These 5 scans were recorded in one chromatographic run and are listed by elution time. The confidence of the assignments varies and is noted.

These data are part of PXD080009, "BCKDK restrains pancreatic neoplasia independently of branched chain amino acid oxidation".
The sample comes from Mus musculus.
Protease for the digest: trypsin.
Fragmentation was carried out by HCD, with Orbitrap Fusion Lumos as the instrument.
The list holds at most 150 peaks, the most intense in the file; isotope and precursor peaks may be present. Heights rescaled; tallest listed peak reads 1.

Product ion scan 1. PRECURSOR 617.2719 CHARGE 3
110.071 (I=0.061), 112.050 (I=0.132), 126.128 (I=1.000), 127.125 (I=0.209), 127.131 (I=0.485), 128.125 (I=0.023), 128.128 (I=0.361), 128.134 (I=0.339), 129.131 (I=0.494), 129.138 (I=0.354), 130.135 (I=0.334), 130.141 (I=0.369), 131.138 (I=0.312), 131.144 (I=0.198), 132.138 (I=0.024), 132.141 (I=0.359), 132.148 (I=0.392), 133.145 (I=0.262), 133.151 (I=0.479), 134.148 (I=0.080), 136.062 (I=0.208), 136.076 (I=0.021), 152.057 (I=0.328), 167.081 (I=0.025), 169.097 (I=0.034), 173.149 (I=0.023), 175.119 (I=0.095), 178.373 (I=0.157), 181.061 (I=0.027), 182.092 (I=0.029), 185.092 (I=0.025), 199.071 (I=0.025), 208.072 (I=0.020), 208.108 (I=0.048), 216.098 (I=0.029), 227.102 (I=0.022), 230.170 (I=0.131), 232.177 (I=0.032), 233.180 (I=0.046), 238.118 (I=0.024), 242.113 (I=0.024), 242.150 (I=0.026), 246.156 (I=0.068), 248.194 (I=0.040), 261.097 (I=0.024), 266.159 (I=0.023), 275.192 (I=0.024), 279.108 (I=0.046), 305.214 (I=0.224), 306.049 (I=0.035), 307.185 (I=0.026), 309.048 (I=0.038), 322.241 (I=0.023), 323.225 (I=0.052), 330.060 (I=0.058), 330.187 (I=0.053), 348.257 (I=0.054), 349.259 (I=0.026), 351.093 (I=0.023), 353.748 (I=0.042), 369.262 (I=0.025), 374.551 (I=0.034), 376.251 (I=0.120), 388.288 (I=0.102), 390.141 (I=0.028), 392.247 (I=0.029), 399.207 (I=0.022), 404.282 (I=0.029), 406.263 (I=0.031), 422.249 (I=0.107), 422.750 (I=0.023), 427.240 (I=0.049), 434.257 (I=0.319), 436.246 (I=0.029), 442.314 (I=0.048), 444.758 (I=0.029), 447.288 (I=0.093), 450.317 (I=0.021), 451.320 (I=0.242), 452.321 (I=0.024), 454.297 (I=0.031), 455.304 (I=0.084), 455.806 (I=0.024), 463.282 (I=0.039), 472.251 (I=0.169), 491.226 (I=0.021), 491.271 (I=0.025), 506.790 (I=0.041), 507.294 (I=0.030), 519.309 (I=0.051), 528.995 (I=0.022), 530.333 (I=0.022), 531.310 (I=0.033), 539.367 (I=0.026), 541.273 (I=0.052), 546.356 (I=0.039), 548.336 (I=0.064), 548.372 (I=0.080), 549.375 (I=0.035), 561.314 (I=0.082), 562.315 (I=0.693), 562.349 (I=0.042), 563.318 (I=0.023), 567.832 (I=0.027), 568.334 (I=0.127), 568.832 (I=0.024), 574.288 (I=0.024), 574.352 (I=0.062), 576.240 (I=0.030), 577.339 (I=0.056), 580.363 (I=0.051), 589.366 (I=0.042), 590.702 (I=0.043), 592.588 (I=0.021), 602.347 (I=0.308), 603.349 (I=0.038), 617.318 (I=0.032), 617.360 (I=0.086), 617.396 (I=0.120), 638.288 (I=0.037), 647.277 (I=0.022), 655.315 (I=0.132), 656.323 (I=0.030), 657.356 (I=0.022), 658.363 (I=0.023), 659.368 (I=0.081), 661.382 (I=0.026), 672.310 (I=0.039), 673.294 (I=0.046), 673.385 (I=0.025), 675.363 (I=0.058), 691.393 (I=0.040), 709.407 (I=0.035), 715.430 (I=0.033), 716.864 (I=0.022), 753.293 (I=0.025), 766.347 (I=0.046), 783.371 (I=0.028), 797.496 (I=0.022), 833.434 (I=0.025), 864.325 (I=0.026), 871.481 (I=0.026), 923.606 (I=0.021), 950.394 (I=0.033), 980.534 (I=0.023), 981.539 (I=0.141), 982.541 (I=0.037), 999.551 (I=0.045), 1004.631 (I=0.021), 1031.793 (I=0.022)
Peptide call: [TMTpro]-EPAIS[Phospho]SQNS[Phospho]PEAR
Match confidence: low, 55%
Also possible: [TMTpro]-EPAISS[Phospho]QNS[Phospho]PEAR, low, 45%
Positional isomers that this scan does not fully resolve.
Peak annotations, taking the likeliest candidate:
175.119 → y1
246.156 → y2
472.251 → y4
753.293 → y6
434.257 → b1
531.310 → b2
602.347 → b3
715.430 → b4
541.273 → y5-H3PO4
655.315 → y6-H3PO4
783.371 → y7-H3PO4
864.325 → y7-NH3
871.481 → b6-H3PO4
999.551 → b7-H3PO4
406.263 → a1
574.352 → a3
305.214 → tag ion
126.128 → reporter
127.125 → reporter
127.131 → reporter
128.125 → reporter
128.128 → reporter
128.134 → reporter
129.131 → reporter
129.138 → reporter
130.135 → reporter
130.141 → reporter
131.138 → reporter
131.144 → reporter
132.138 → reporter
132.141 → reporter
132.148 → reporter
133.145 → reporter
133.151 → reporter
134.148 → reporter
603.349 → b3 13C
656.323 → y6-H3PO4 13C

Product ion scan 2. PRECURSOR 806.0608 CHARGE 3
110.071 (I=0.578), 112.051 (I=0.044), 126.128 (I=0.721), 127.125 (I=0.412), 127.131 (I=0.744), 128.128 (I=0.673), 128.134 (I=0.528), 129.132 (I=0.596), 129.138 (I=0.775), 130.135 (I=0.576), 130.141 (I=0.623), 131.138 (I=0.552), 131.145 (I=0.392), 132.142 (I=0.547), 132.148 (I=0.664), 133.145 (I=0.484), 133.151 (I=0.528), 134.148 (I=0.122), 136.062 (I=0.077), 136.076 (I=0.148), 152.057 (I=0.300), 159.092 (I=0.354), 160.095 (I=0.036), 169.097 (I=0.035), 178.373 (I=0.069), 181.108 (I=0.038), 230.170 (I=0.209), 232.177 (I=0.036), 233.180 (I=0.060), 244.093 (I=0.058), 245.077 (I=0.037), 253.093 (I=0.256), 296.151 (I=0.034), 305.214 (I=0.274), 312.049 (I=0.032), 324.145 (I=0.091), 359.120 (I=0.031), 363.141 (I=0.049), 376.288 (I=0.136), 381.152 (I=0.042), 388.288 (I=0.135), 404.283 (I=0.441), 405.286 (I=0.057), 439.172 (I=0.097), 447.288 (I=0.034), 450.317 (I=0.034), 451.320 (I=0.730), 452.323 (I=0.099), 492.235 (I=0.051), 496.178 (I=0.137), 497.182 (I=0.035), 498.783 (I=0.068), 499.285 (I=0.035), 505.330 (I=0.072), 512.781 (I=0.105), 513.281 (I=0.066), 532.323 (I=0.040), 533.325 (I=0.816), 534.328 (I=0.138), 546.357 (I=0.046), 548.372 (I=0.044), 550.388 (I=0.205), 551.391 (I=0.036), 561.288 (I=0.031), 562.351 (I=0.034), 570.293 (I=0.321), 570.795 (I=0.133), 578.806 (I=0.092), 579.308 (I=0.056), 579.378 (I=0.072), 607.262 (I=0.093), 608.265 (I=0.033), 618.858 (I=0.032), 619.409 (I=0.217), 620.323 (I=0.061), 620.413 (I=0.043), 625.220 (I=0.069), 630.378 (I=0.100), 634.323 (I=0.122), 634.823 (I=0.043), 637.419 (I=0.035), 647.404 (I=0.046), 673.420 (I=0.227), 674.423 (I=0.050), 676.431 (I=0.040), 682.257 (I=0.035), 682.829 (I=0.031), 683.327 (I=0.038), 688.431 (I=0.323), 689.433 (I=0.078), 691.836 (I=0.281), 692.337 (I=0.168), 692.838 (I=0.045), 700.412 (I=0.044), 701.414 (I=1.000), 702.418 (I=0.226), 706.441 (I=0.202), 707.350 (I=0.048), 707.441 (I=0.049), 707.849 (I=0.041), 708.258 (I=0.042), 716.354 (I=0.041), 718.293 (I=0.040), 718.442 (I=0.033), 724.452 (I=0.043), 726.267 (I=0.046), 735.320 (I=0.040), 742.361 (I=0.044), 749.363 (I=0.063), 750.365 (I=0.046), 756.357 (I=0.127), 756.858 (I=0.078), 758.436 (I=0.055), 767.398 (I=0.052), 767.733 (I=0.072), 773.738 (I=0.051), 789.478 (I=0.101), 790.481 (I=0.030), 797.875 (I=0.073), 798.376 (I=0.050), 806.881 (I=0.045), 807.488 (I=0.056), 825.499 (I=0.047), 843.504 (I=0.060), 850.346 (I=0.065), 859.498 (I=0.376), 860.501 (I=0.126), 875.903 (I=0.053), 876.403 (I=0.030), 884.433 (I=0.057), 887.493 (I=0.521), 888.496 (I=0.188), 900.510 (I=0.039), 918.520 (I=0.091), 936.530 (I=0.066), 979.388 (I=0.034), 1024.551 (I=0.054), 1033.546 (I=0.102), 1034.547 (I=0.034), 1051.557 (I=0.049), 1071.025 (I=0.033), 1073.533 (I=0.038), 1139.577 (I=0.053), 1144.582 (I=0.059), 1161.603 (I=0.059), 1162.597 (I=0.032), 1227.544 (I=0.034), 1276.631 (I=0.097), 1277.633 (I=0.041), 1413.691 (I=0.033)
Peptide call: [TMTpro]-VEPAWHDQDET[Phospho]SSVK[TMTpro]
Match confidence: fairly high, 85%
Also possible: [TMTpro]-VEPAWHDQDETS[Phospho]SVK[TMTpro], very low, 5%
Positional isomers that this scan does not fully resolve.
Modifications: a TMTpro tag on the N-terminus, phosphorylation on T11 and a TMTpro tag on K15 | Molecular formula: C90[13C]14H161N22[15N]4O37P
Peak annotations, taking the likeliest candidate:
451.320 → y1
550.388 → y2
637.419 → y3
724.452 → y4
404.283 → b1
533.325 → b2
630.378 → b3
701.414 → b4
887.493 → b5
1024.551 → b6
512.781 → b6²⁺
1139.577 → b7
570.293 → b7²⁺
634.323 → b8²⁺
691.836 → b9²⁺
756.357 → b10²⁺
619.409 → y3-H2O
706.441 → y4-H2O
936.530 → y6-H3PO4
1051.557 → y7-H3PO4
716.354 → y10-H3PO4²⁺
561.288 → b7-H2O²⁺
682.829 → b9-H2O²⁺
683.327 → b9-NH3²⁺
797.875 → b11-H3PO4²⁺
376.288 → a1
505.330 → a2
673.420 → a4
859.498 → a5
169.097 → int. PA
244.093 → int. DQ
245.077 → int. DE
253.093 → int. HD
296.151 → int. WH-CO
324.145 → int. WH
359.120 → int. DQD
381.152 → int. HDQ
439.172 → int. WHD
492.235 → int. PAWH
496.178 → int. HDQD
607.262 → int. PAWHD
735.320 → int. PAWHDQ
110.071 → imm. H
159.092 → imm. W
305.214 → tag ion
126.128 → reporter
127.125 → reporter
127.131 → reporter
128.128 → reporter
128.134 → reporter
129.132 → reporter
129.138 → reporter
130.135 → reporter
130.141 → reporter
131.138 → reporter
131.145 → reporter
132.142 → reporter
132.148 → reporter
133.145 → reporter
133.151 → reporter
134.148 → reporter
160.095 → imm. W 13C
405.286 → b1 13C
452.323 → y1 13C
497.182 → int. HDQD 13C
513.281 → b6²⁺ 13C
534.328 → b2 13C
551.391 → y2 13C
570.795 → b7²⁺ 13C
608.265 → int. PAWHD 13C
620.413 → y3-H2O 13C
634.823 → b8²⁺ 13C
674.423 → a4 13C
692.337 → b9²⁺ 13C
692.838 → b9²⁺ 13C2
702.418 → b4 13C
707.441 → y4-H2O 13C
756.858 → b10²⁺ 13C
798.376 → b11-H3PO4²⁺ 13C
860.501 → a5 13C
888.496 → b5 13C

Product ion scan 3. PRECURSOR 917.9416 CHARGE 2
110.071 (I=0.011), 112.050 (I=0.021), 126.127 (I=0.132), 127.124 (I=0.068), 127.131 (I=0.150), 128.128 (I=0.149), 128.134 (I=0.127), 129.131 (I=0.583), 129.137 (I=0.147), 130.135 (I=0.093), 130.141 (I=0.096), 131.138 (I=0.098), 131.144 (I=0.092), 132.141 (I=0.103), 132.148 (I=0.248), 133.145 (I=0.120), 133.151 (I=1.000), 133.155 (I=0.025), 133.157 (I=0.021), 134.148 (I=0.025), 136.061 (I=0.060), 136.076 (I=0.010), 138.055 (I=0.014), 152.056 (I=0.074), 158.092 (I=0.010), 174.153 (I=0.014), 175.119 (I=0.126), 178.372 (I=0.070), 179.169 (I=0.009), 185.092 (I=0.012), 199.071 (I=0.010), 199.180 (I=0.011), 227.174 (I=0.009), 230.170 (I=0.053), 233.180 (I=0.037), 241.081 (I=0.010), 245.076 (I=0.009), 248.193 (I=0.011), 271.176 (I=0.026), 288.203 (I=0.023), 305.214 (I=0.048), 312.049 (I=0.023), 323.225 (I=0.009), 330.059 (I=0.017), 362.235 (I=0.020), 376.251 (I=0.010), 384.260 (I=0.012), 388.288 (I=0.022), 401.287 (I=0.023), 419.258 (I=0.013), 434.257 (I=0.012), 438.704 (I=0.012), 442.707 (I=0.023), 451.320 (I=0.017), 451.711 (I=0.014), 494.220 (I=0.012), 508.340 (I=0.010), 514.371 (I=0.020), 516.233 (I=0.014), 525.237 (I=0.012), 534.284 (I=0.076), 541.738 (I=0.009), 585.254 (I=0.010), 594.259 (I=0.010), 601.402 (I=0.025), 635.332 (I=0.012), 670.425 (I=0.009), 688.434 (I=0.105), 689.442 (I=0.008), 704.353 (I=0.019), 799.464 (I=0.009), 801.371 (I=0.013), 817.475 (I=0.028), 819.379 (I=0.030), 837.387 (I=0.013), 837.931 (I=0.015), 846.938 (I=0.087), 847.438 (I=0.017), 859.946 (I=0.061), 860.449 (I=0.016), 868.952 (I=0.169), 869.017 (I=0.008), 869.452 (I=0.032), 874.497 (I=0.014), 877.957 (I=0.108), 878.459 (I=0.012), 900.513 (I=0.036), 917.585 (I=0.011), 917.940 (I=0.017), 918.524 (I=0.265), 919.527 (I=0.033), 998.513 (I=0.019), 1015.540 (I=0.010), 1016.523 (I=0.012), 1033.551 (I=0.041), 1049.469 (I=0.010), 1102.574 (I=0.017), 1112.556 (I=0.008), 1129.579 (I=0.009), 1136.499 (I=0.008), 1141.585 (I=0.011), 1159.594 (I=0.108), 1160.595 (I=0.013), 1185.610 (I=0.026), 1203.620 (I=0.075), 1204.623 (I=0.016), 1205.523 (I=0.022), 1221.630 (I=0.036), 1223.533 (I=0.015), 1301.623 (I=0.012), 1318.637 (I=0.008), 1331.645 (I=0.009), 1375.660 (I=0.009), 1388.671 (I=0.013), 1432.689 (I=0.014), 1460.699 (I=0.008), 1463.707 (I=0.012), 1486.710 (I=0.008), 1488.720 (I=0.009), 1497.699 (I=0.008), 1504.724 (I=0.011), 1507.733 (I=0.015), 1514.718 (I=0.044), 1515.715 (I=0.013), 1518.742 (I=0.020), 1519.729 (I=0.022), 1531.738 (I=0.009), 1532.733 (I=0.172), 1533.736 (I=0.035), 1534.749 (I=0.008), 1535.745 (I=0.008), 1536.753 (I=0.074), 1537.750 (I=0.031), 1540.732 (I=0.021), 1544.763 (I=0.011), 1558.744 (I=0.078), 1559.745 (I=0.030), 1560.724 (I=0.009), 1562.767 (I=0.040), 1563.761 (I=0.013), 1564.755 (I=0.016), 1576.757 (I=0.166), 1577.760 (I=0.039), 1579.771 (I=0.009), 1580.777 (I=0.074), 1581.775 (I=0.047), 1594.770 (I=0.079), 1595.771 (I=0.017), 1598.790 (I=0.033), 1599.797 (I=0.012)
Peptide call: [TMTpro]-GGDTSDT[Phospho]ESSIIIR
Match confidence: medium, 75%
Also possible: [TMTpro]-GGDTS[Phospho]DTESSIIIR, very low, 20%
Positional isomers that this scan does not fully resolve.
Peak annotations, taking the likeliest candidate:
175.119 → y1
288.203 → y2
401.287 → y3
514.371 → y4
601.402 → y5
688.434 → y6
817.475 → y7
362.235 → b1
419.258 → b2
534.284 → b3
635.332 → b4
837.387 → b6
158.092 → y1-NH3
271.176 → y2-NH3
384.260 → y3-NH3
670.425 → y6-H2O
799.464 → y7-H2O
900.513 → y8-H3PO4
1015.540 → y9-H3PO4
1102.574 → y10-H3PO4
1203.620 → y11-H3PO4
1318.637 → y12-H3PO4
1375.660 → y13-H3PO4
704.353 → b5-H2O
819.379 → b6-H2O
1049.469 → b8-H3PO4
1136.499 → b9-H3PO4
1223.533 → b10-H3PO4
868.952 → prec-H3PO4²⁺
917.940 → prec²⁺
305.214 → tag ion
126.127 → reporter
127.124 → reporter
127.131 → reporter
128.128 → reporter
128.134 → reporter
129.131 → reporter
129.137 → reporter
130.135 → reporter
130.141 → reporter
131.138 → reporter
131.144 → reporter
132.141 → reporter
132.148 → reporter
133.145 → reporter
133.151 → reporter
133.155 → reporter
133.157 → reporter
134.148 → reporter
689.442 → y6 13C
869.452 → prec-H3PO4²⁺ 13C
1204.623 → y11-H3PO4 13C

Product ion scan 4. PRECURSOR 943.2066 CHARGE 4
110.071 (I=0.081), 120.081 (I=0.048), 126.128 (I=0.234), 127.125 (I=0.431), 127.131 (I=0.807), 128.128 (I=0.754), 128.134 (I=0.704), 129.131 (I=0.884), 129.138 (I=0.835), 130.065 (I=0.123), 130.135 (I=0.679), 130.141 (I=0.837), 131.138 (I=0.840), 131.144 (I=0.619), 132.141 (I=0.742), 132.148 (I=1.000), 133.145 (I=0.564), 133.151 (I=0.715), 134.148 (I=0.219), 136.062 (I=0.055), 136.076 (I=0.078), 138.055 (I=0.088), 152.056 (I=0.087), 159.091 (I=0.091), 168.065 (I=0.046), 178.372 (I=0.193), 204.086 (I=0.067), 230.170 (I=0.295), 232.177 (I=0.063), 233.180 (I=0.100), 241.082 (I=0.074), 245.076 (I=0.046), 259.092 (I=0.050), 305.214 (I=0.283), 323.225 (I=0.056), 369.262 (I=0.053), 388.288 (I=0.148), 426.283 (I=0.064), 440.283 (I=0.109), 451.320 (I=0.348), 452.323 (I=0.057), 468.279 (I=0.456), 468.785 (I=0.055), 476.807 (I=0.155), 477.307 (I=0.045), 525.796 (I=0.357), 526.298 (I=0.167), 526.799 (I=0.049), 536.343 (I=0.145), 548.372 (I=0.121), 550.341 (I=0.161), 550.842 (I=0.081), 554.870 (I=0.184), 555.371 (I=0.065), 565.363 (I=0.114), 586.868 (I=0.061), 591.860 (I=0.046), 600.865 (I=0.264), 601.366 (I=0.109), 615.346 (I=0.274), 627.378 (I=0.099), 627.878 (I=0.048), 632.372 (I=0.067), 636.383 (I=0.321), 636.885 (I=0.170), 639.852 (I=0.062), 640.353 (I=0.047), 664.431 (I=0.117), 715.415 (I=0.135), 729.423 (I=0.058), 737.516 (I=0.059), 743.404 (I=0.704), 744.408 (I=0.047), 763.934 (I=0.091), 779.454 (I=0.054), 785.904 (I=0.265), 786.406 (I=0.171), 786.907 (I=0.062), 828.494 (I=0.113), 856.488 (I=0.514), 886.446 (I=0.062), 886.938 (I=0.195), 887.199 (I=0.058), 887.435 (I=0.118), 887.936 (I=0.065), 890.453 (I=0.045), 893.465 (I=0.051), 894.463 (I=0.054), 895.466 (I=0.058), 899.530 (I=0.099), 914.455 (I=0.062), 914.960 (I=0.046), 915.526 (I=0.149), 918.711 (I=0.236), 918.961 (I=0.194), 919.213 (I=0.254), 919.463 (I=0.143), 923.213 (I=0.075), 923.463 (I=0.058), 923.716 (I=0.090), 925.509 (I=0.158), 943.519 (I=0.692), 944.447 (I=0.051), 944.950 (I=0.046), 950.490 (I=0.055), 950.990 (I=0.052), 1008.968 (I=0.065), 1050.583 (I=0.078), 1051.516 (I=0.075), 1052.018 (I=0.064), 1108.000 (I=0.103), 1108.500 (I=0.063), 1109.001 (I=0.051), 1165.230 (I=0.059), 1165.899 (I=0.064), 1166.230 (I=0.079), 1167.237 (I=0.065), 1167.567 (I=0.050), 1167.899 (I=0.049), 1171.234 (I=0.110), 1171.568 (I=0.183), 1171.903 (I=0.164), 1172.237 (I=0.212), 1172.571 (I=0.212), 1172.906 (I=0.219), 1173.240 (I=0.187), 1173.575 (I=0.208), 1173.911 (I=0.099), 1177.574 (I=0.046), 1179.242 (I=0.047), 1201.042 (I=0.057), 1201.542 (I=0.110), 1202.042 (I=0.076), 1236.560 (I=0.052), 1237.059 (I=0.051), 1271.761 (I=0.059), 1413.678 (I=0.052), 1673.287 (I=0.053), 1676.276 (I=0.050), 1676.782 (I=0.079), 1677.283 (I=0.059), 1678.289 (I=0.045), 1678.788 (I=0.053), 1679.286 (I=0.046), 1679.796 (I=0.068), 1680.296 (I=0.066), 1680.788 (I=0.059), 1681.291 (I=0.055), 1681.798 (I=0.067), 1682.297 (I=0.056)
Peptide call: [TMTpro]-K[TMTpro]NTFTAWS[Phospho]EEDSDYEIDDRDVNK[TMTpro]
Match confidence: high, 99%
Modifications: a TMTpro tag on the N-terminus, a TMTpro tag on K1, phosphorylation on S8 and a TMTpro tag on K23 | Molecular formula: C142[13C]21H249N34[15N]6O59P
Peak annotations:
451.320 → y1
565.363 → y2
664.431 → y3
779.454 → y4
468.279 → y5²⁺
1050.583 → y6
525.796 → y6²⁺
639.852 → y8²⁺
785.904 → y10²⁺
886.938 → y12²⁺
1008.968 → y14²⁺
737.516 → b1
369.262 → b1²⁺
426.283 → b2²⁺
476.807 → b3²⁺
550.341 → b4²⁺
600.865 → b5²⁺
1271.761 → b6
636.383 → b6²⁺
729.423 → b7²⁺
1108.000 → y16-H3PO4²⁺
1201.042 → y17-H3PO4²⁺
1236.560 → y18-H3PO4²⁺
591.860 → b5-H2O²⁺
627.378 → b6-H2O²⁺
763.934 → b8-H3PO4²⁺
950.490 → b11-H3PO4²⁺
1051.516 → b13-H3PO4²⁺
918.711 → prec-H3PO4⁴⁺
241.082 → int. EE-H2O
245.076 → int. ED
259.092 → int. EE
120.081 → imm. F
136.076 → imm. Y
159.091 → imm. W
305.214 → tag ion
126.128 → reporter
127.125 → reporter
127.131 → reporter
128.128 → reporter
128.134 → reporter
129.131 → reporter
129.138 → reporter
130.135 → reporter
130.141 → reporter
131.138 → reporter
131.144 → reporter
132.141 → reporter
132.148 → reporter
133.145 → reporter
133.151 → reporter
134.148 → reporter
452.323 → y1 13C
468.785 → y5²⁺ 13C
477.307 → b3²⁺ 13C
526.298 → y6²⁺ 13C
526.799 → y6²⁺ 13C2
550.842 → b4²⁺ 13C
601.366 → b5²⁺ 13C
627.878 → b6-H2O²⁺ 13C
636.885 → b6²⁺ 13C
640.353 → y8²⁺ 13C
786.406 → y10²⁺ 13C
786.907 → y10²⁺ 13C2
887.435 → y12²⁺ 13C
887.936 → y12²⁺ 13C2
918.961 → prec-H3PO4⁴⁺ 13C
919.213 → prec-H3PO4⁴⁺ 13C2
919.463 → prec-H3PO4⁴⁺ 13C3
950.990 → b11-H3PO4²⁺ 13C
1052.018 → b13-H3PO4²⁺ 13C
1108.500 → y16-H3PO4²⁺ 13C
1109.001 → y16-H3PO4²⁺ 13C2
1201.542 → y17-H3PO4²⁺ 13C
1202.042 → y17-H3PO4²⁺ 13C2
1237.059 → y18-H3PO4²⁺ 13C

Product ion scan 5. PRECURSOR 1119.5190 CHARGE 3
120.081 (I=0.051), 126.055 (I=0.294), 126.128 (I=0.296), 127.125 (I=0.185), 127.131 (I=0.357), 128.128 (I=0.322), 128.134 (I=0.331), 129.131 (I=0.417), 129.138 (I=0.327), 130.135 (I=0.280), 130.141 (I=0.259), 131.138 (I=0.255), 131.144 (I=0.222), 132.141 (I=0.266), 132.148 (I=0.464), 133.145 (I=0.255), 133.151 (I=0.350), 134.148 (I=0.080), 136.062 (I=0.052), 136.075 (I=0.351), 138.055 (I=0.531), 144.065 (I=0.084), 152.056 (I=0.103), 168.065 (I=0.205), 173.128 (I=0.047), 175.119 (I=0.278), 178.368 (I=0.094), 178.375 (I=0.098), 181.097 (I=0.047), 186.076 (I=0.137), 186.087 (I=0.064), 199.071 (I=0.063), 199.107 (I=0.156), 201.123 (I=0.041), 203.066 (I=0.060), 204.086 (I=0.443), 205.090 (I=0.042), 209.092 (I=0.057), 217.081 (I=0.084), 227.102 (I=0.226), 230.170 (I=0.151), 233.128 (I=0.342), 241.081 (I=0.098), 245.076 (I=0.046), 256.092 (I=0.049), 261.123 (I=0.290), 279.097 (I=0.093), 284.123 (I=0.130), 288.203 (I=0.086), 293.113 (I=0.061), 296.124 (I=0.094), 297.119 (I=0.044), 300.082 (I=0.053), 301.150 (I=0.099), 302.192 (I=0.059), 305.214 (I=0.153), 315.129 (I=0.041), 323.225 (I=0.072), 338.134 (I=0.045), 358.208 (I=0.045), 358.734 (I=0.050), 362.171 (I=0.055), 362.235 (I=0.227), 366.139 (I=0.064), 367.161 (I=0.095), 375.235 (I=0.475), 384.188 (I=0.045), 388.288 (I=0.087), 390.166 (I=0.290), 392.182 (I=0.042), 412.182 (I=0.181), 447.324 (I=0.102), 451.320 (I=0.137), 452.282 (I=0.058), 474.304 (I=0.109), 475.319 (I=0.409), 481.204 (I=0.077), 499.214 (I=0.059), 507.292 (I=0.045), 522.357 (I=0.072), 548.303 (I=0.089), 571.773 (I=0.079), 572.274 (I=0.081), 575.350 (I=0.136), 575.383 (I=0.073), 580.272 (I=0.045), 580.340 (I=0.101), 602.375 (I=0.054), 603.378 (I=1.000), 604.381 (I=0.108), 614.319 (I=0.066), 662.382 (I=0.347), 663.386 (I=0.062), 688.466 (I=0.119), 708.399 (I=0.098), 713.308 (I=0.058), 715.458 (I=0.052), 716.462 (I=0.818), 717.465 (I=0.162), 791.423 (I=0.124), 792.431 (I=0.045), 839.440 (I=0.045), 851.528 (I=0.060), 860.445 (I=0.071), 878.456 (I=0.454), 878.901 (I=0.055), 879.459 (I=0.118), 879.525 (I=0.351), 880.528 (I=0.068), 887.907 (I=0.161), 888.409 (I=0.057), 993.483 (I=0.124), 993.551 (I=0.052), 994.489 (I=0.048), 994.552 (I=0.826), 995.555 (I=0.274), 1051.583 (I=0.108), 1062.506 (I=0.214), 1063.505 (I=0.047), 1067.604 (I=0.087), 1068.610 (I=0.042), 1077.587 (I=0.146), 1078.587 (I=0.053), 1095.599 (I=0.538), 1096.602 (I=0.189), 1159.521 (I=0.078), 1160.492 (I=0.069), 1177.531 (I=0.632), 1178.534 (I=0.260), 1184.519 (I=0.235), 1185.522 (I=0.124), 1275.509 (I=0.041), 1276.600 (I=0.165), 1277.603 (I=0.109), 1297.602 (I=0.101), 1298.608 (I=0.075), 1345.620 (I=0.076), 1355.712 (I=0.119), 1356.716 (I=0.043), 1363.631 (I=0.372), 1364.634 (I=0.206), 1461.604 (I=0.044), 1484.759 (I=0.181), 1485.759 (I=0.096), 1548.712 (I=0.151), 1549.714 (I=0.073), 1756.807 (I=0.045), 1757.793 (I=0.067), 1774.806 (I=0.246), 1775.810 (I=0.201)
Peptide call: [TMTpro]-GIQLYDTPYEPEGQSVDS[Phospho]DSESTVSLR
Match confidence: high, 99%
Modifications: a TMTpro tag on the N-terminus and phosphorylation on S18 | Molecular formula: C134[13C]7H220N33[15N]2O57P
Peak annotations:
175.119 → y1
288.203 → y2
375.235 → y3
474.304 → y4
575.350 → y5
662.382 → y6
791.423 → y7
878.456 → y8
993.483 → y9
1275.509 → y11
1461.604 → y13
362.235 → b1
475.319 → b2
603.378 → b3
716.462 → b4
879.525 → b5
994.552 → b6
1095.599 → b7
1355.712 → b9
1484.759 → b10
358.208 → y3-NH3
860.445 → y8-H2O
1062.506 → y10-H3PO4
1177.531 → y11-H3PO4
1276.600 → y12-H3PO4
1363.631 → y13-H3PO4
1548.712 → y15-H3PO4
1774.806 → y17-H3PO4
887.907 → y17-H3PO4²⁺
1077.587 → b7-H2O
447.324 → a2
575.383 → a3
688.466 → a4
851.528 → a5
1067.604 → a7
173.128 → int. TV-CO
181.097 → int. TP-H2O
186.087 → int. GQ
199.071 → int. DT-H2O
199.107 → int. TP
201.123 → int. TV
203.066 → int. DS
209.092 → int. EP-H2O
217.081 → int. DT
227.102 → int. EP
233.128 → int. PY-CO
261.123 → int. PY
279.097 → int. YD
284.123 → int. PEG
293.113 → int. YE
297.119 → int. EGQ-H2O
315.129 → int. EGQ
362.171 → int. TPY
390.166 → int. PYE
392.182 → int. LYD
412.182 → int. PEGQ
499.214 → int. PEGQS
136.075 → imm. Y
305.214 → tag ion
126.128 → reporter
127.125 → reporter
127.131 → reporter
128.128 → reporter
128.134 → reporter
129.131 → reporter
129.138 → reporter
130.135 → reporter
130.141 → reporter
131.138 → reporter
131.144 → reporter
132.141 → reporter
132.148 → reporter
133.145 → reporter
133.151 → reporter
134.148 → reporter
604.381 → b3 13C
663.386 → y6 13C
717.465 → b4 13C
792.431 → y7 13C
879.459 → y8 13C
880.528 → b5 13C
888.409 → y17-H3PO4²⁺ 13C
994.489 → y9 13C
995.555 → b6 13C
1063.505 → y10-H3PO4 13C
1068.610 → a7 13C
1078.587 → b7-H2O 13C
1096.602 → b7 13C
1178.534 → y11-H3PO4 13C
1277.603 → y12-H3PO4 13C
1356.716 → b9 13C
1364.634 → y13-H3PO4 13C
1485.759 → b10 13C
1549.714 → y15-H3PO4 13C
1775.810 → y17-H3PO4 13C